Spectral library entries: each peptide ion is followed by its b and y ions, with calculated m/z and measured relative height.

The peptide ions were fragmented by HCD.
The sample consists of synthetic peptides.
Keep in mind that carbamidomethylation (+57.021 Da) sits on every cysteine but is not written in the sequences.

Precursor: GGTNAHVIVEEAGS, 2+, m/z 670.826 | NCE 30
106.050	27	y1
115.050	1	b2
163.071	56	y2
216.098	71	b3
234.108	24	y3
363.151	13	y4
375.698	7	b8++
401.178	2	b5
425.233	7	b9++
489.754	37	b10++
492.194	9	y5
538.237	28	b6
554.275	47	b11++
589.794	12	b12++
591.262	4	y6
618.304	7	b13++
637.305	75	b7
750.389	100	b8
849.458	93	b9
978.500	83	b10
1107.543	84	b11
1178.580	31	b12
1235.601	4	b13

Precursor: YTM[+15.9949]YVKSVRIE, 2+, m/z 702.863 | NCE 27
148.060	11	y1
261.145	7	y2
265.118	7	b2
412.154	32	b3
417.246	16	y3
516.314	7	y4
570.808	75	y9++
572.795	24	b9++
575.217	18	b4
603.346	60	y5
621.332	55	y10++
629.337	11	b10++
674.285	20	b5
731.441	100	y6
830.509	57	y7
993.573	50	y8
1140.608	16	y9

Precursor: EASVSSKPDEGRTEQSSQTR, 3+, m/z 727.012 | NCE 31
288.119	14	b3
575.284	16	y10++
639.805	38	y11++
745.845	84	y13++
809.893	24	y14++
853.409	30	y15++
896.925	100	y16++
946.459	16	y17++
989.975	15	y18++

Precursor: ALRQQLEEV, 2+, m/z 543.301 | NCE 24
118.086	20	y1
185.128	4	b2
247.129	26	y2
355.719	5	b6++
376.171	8	y3
420.240	22	b7++
469.288	6	b4
484.762	69	b8++
597.347	22	b5
710.431	48	b6
839.473	100	b7
901.474	9	y7
968.516	34	b8

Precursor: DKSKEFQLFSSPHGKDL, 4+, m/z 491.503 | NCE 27
132.102	16	y1
166.084	1	b3++
244.129	20	b2
247.129	8	y2
285.156	8	y5++
294.653	3	b5++
329.835	4	y9+++
331.161	5	b3
333.682	29	y6++
367.529	4	y10+++
368.187	16	b6++
375.224	3	y3
377.198	14	y7++
404.208	7	b10+++
410.216	4	y11+++
420.714	29	y8++
432.245	26	y4
459.238	13	y12+++
488.759	18	b8++
494.248	96	y9++
502.253	2	y13+++
511.256	5	b13+++
530.263	2	b14+++
544.951	8	y14+++
550.790	66	y10++
562.293	12	b9++
569.304	21	y5
573.962	100	y15+++
605.809	9	b10++
611.304	19	b16+++
614.820	8	y11++
616.660	5	y16+++
649.325	5	b11++
666.357	21	y6
688.354	9	y12++
735.367	6	b6
752.875	8	y13++
753.389	14	y7
766.381	2	b13++
794.891	2	b14++
840.421	22	y8
863.426	8	b7
976.510	4	b8
987.489	12	y9
1100.573	2	y10

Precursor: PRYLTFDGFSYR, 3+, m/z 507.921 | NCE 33
175.119	24	y1
254.161	16	b2
265.658	8	b4++
286.645	7	y4++
316.182	8	b5++
338.182	15	y2
417.224	18	b3
425.214	93	y3
447.229	9	b7++
530.309	49	b4
572.283	31	y4
629.304	100	y5
631.356	75	b5
744.331	74	y6
778.425	9	b6
891.400	16	y7
893.452	12	b7
950.473	16	b8

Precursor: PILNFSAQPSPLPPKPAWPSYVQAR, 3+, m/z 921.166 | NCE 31
175.119	10	y1
211.144	84	b2
246.156	3	y2
324.228	25	b3
374.215	4	y3
410.719	1	y7++
438.271	24	b4
473.283	3	y4
503.759	2	y8++
585.340	12	b5
587.804	3	y10++
636.346	1	y5
651.851	4	y11++
672.372	5	b6
700.378	5	y12++
723.378	3	y6
743.409	6	b7
748.904	100	y13++
820.431	36	y7
853.972	7	y15++
871.467	16	b8
897.489	3	y16++
946.015	28	y17++
1006.510	8	y8
1010.044	3	y18++
1045.563	8	y19++
1055.552	5	b10
1077.548	3	y9
1089.079	12	y20++
1174.600	46	y10
1219.634	9	y22++
1265.689	5	b12
1276.176	9	y23++
1302.695	4	y11
1399.748	13	y12
1496.801	28	y13
1706.938	3	y15
1891.022	3	y17

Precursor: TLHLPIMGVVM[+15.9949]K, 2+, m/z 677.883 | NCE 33
147.113	26	y1
215.139	19	b2
294.148	12	y2
352.198	100	b3
393.217	10	y3
465.282	28	b4
549.307	4	y5
562.335	2	b5
570.817	10	y10++
675.419	2	b6
680.347	9	y6
793.431	3	y7
863.481	3	b8
890.484	55	y8
962.549	5	b9
1003.568	11	y9
1061.618	2	b10
1140.627	2	y10

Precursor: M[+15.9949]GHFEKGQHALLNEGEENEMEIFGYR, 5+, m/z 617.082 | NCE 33
175.119	16	y1
205.064	1	b2
245.099	2	b4++
271.640	8	y4++
328.182	3	y5++
338.182	6	y2
342.123	7	b3
380.507	3	b10+++
395.204	58	y3
418.201	2	b11+++
455.896	1	b12+++
458.223	1	y7++
489.191	3	b4
493.910	7	b13+++
534.738	5	b9++
536.924	6	b14+++
542.272	100	y4
555.932	6	b15+++
570.256	16	b10++
598.946	4	b16+++
626.798	25	b11++
641.960	3	b17+++
655.356	46	y5
679.974	4	b18+++
683.340	21	b12++
722.988	12	b19+++
740.362	19	b13++
784.399	42	y6
804.883	14	b14++
833.394	13	b15++
897.915	17	b16++
915.439	16	y7
931.409	2	b8
962.436	12	b17++
1019.458	6	b18++
1044.482	3	y8
1068.468	1	b9
1083.979	5	b19++
1158.525	2	y9
1252.589	2	b11
1365.673	2	b12

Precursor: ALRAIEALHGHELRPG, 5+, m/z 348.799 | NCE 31
173.092	40	y2
185.128	5	b2
301.491	16	y8+++
329.193	22	y3
341.230	53	b3
354.693	10	y6++
383.204	32	y7++
412.267	7	b4
442.277	56	y4
451.733	100	y8++
508.275	14	y9++
519.287	10	y14+++
543.794	16	y10++
571.320	54	y5
608.315	11	y11++
654.393	30	b6
708.379	35	y6
765.400	83	y7
902.459	10	y8

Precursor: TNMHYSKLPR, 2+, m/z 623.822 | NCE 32
175.119	39	y1
216.098	71	b2
272.172	37	y2
385.256	12	y3
450.756	69	y7++
484.197	34	b4
516.276	42	y8++
573.298	17	y9++
600.383	59	y5
647.261	12	b5
763.446	100	y6
900.505	47	y7
1031.546	26	y8

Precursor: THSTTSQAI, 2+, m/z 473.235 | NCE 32
132.102	100	y1
203.139	75	y2
239.114	55	b2
264.624	5	b5++
308.140	8	b6++
326.146	25	b3
372.170	7	b7++
427.194	11	b4
528.241	35	b5
615.273	25	b6
743.332	50	b7
814.369	24	b8

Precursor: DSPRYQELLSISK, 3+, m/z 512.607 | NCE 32
147.113	8	y1
203.066	21	b2
234.145	34	y2
274.176	2	y5++
330.718	1	y6++
347.229	9	y3
374.175	2	b6++
434.261	36	y4
438.696	3	b7++
456.220	2	b4
547.345	37	y5
618.851	3	y10++
660.429	14	y6
667.377	100	y11++
710.893	2	y12++
747.342	5	b6
789.472	7	y7
876.385	18	b7
917.530	1	y8
989.469	5	b8
1080.594	1	y9